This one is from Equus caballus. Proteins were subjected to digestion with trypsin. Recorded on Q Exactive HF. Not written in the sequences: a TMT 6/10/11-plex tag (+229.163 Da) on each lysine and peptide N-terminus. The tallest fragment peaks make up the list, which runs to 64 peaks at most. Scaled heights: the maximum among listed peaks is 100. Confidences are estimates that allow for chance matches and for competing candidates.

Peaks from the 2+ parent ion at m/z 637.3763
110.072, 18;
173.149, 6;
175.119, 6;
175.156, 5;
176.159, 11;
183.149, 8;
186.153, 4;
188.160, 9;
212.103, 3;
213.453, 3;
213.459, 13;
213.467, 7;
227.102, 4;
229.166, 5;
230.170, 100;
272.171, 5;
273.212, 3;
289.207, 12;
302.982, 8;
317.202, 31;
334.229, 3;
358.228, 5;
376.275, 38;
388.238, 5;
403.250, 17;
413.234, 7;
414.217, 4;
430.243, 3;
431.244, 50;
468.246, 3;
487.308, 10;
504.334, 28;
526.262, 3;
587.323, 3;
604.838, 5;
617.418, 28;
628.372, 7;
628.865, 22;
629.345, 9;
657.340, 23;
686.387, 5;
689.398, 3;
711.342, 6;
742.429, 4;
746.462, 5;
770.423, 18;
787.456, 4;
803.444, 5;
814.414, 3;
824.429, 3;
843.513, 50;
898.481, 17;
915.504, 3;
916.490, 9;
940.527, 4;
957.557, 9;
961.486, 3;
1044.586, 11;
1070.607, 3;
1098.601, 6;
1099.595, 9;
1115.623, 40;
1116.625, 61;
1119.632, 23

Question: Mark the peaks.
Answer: int NP (212.103), int PE (227.102), tag ion (230.170), a1 (289.207), b1 (317.202), y1 (376.275), a2 (403.250), b2-H2O (413.234), b2-NH3 (414.217), b2 (431.244), int PELQ (468.246), y2-NH3 (487.308), y2 (504.334), y3 (617.418), p-H2O++ (628.372), p-NH3++ (628.865), a4 (629.345), b4 (657.340), a5 (742.429), y4 (746.462), b5 (770.423), y5 (843.513), b6 (898.481), y6-NH3 (940.527), y6 (957.557)

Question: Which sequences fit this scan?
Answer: SNPELQK [99%]

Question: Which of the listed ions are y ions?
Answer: y1, y2, y3, y4, y5 and y6.